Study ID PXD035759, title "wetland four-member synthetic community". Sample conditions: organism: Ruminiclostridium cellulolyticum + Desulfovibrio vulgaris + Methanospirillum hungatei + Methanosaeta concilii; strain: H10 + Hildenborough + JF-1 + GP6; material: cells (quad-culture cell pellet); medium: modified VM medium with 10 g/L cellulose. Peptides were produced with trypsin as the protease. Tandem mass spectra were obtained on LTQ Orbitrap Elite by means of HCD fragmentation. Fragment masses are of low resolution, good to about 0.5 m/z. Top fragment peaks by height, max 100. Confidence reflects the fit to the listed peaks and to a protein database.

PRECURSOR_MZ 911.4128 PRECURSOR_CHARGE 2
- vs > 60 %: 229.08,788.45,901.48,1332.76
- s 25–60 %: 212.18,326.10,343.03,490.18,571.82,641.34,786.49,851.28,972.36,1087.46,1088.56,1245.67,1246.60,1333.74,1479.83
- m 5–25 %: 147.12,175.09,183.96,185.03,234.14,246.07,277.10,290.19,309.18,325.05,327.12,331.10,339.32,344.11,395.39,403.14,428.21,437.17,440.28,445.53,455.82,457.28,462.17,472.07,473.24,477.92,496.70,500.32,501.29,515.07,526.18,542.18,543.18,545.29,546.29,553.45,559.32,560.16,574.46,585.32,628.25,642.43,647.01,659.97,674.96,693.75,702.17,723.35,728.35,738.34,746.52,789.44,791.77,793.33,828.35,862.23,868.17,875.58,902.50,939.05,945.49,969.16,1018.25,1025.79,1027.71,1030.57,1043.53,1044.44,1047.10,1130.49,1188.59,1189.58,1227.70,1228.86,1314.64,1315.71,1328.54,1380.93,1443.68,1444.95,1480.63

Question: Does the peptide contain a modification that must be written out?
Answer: No, none.

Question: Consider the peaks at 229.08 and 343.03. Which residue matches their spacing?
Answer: Measured gap 113.95 versus residue mass 114.04: a match to asparagine (N).

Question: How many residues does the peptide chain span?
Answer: A total of 16 residues.

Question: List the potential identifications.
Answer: NNNFSGTGELFGFFDR, 99%

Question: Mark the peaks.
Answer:
ion	m/z
y1	175.09
b2-NH3	212.18
b2	229.08
y2	290.19
b3-H2O	325.05
b3-NH3	326.10
b3	343.03
y3	437.17
a4	462.17
b4-NH3	473.24
b4	490.18
b5-H2O	559.32
y5	641.34
y5 M+1	642.43
y6	788.45
y6 M+1	789.44
y7	901.48
y8	1030.57
y9	1087.46
y9 M+1	1088.56
y10	1188.59
y10 M+1	1189.58
y11	1245.67
y11 M+1	1246.60
y12-H2O	1314.64
y12-H2O M+1	1315.71
y12	1332.76
y12 M+1	1333.74
y13	1479.83

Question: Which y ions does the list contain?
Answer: y1, y2, y3, y5, y6, y7, y8, y9, y10, y11, y12 and y13.

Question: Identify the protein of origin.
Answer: Endoglucanase A (celCCA, P17901, Ruminiclostridium cellulolyticum), residues 367 to 382.

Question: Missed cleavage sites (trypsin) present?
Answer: Zero missed sites.